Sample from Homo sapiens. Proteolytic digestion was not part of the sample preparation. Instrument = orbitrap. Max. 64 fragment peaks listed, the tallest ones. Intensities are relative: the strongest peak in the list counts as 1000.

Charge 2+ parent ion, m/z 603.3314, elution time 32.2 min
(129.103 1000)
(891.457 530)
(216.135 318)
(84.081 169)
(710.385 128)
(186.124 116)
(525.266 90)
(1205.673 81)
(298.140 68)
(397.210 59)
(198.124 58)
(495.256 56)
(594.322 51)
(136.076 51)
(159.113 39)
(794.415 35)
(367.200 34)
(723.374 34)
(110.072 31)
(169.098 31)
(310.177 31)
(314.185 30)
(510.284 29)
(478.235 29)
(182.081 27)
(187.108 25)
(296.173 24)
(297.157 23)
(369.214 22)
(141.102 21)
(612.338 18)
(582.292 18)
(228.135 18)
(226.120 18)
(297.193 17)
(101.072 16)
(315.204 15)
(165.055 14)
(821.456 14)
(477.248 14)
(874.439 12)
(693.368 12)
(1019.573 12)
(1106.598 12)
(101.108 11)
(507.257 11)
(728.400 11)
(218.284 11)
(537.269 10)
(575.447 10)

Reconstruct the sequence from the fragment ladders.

The 2+ precursor at m/z 603.3314 corresponds to a neutral mass of 1204.648 Da.

With water plus a proton (19.018) as the starting point, the y ladder from the C-terminus reads:
y1 182.081: +163.063 = Y
y2 310.177: +128.096 = K
y3 367.200: +57.023 = G
y4 495.256: +128.056 = Q
y5 594.322: +99.066 = V
y6 723.374: +129.052 = E
y7 794.415: +71.041 = A
y8 891.457: +97.042 = P
y10 1106.598: +215.141 = a gap (could be K + S, in either order)
Interval from the last y ion to the full peptide (MH+): 99.06 = V

Stepping through the b ions from the N-terminus, beginning from a proton (1.007):
b2 187.108: +186.101 = a gap (could be S + V, in either order)
b3 315.204: +128.096 = K
b? 612.338: +297.134 = a gap, not read here

b 187.108 plus y 1106.598 differs from the neutral mass plus two protons by 87.04 = S

VSKPAEVQGKY is the matched peptide, and its calculated mass is 1204.645 Da.

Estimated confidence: 0.99
Explained peaks: 891.46 y8; 84.08 Imm-K-NH3; 525.27 internal PAEVQ; 298.14 internal PAE; 397.21 internal PAEV; 495.26 y4; 594.32 y5; 136.08 Imm-Y; 159.11 a2; 794.42 y7; 367.20 y3; 723.37 y6; 169.10 b2-H2O; 310.18 y2; 314.19 internal QGK; 510.28 y9^2; 478.24 y4-NH3; 182.08 y1; 187.11 b2; 612.34 b6; 582.29 internal PAEVQG; 297.19 b3-H2O; 101.07 Imm-Q; 315.20 b3; 821.46 b8-H2O; 477.25 y4-H2O; 874.44 y8-NH3; 1106.60 y10; 101.11 Imm-K